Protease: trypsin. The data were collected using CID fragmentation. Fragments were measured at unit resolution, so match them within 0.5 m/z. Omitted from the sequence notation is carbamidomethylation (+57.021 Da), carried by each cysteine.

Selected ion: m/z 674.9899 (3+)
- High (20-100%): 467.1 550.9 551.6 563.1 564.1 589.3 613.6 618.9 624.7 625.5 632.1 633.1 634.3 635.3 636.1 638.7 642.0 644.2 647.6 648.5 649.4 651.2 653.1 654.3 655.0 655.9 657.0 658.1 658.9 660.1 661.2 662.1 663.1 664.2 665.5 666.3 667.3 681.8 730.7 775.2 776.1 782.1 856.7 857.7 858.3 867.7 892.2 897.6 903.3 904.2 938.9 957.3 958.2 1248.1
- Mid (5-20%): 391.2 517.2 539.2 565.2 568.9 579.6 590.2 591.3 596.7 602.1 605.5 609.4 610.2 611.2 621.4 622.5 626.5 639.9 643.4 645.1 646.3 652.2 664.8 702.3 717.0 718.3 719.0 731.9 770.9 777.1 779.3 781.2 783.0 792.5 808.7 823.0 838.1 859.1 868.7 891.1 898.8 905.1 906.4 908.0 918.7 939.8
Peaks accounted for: 563.1 = y5, 662.1 = y6 +V, 775.2 = y7 +I, 904.2 = y8 +E, 467.1 = b4, 867.7 = b15²⁺, 903.3 = b16²⁺ +A, 938.9 = b17²⁺ +A, 644.2 = y6-H2O, 624.7 = b11²⁺ or y11²⁺, 730.7 = b13²⁺ or y13²⁺
Call: YGVM(ox)PDPETLEIVNCAAK
Reliability: 90%
Calculated monoisotopic mass: 2021.9438 Da
Bonds covered: 8 of 17
Residues the ladder does not order: Y1-M4, P5-L10, N14-C15